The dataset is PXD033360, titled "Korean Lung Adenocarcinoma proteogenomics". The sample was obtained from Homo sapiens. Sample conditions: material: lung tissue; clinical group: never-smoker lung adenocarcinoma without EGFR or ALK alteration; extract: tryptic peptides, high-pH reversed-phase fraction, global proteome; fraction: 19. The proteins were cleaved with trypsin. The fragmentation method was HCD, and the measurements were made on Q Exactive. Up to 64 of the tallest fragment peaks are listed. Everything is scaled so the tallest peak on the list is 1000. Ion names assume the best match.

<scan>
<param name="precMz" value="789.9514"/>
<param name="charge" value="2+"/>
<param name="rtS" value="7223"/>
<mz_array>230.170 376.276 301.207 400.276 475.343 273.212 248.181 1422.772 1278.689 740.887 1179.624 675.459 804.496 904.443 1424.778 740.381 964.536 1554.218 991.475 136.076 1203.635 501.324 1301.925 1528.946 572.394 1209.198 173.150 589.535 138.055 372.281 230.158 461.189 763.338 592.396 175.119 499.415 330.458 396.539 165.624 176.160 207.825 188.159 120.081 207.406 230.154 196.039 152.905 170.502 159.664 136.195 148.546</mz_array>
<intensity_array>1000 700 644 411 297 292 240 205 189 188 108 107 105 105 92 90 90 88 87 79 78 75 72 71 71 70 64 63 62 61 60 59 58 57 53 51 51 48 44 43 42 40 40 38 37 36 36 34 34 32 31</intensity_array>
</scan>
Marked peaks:
376.276  y1 +K[TMT6plex]
475.343  y2 +V
675.459  y4 +SL
804.496  y5 +E
964.536  y6 +C[Carbamidomethyl]
1179.624  y8 +TN
1278.689  y9 +V
301.207  b1 +[TMT6plex]-A
400.276  b2 +V
501.324  b3 +T
904.443  b6 +NC[Carbamidomethyl]E
991.475  b7 +S
1203.635  b9 +LV
273.212  a1
372.281  a2
230.170  intact tag
Interpretation: [TMT6plex]-AVTNC[Carbamidomethyl]ESLVK[TMT6plex] (confidence 0.99)
Mods: a TMT 6/10/11-plex tag on the N-terminus, carbamidomethylation on C5 and a TMT 6/10/11-plex tag on K10
Molecular formula: C62[13C]8H121N15[15N]2O21S
Precursor error: +1.9 ppm
Matched intensity: 65%
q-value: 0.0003
Order taken from the database: none